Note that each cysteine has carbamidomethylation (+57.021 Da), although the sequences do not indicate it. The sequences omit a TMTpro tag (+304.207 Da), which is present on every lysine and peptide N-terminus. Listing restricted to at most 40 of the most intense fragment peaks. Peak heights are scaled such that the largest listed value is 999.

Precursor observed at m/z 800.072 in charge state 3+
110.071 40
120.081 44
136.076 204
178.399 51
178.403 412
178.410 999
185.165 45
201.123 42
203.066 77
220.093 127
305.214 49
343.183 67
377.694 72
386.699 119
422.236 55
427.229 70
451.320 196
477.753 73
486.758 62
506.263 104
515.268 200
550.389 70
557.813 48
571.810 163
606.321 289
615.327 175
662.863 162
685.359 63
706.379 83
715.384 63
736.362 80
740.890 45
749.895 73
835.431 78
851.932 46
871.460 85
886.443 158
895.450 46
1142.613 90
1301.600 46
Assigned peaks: y2 at 220.09, b4 at 685.36, b4 2+ at 343.18, b5 2+ at 386.70, b6 at 871.46, b7 2+ at 486.76, b8 2+ at 515.27, b9 at 1142.61, b9 2+ at 571.81, b10 2+ at 615.33, b12 2+ at 715.38, b15 2+ at 851.93, b16 2+ at 895.45, y2-NH3 at 203.07, b5-H2O 2+ at 377.69, b6-H2O 2+ at 427.23, b7-H2O 2+ at 477.75, b8-H2O 2+ at 506.26, b10-H2O 2+ at 606.32, b11-H2O 2+ at 662.86, b12-H2O 2+ at 706.38, b13-H2O 2+ at 749.90, b16-H2O 2+ at 886.44, internal VT at 201.12, imm(H) at 110.07, imm(Y) at 136.08, whole tag at 305.21
Putative IDs:
1. GHADSVTGLSLSSEGSYLLSN (high, 99%)
PTMs: only the fixed ones
Chemical formula: C96[13C]7H165N25[15N]2O38
Calculated mass: 2397.1984 Da
Share of listed intensity explained: 56%
Organism: Homo sapiens
Observed mass: 2397.194 Da
Cleavage: one end was not made by the enzyme
Order not fixed by the main ion series: G1-D4, L11-S12, S13-G15, Y17-L19, S20-N21

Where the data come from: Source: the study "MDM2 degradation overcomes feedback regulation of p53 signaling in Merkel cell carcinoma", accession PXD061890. The sample was obtained from Homo sapiens. The protein sample was treated with trypsin for digestion. Fragmentation by HCD; spectra measured on Orbitrap Fusion Lumos.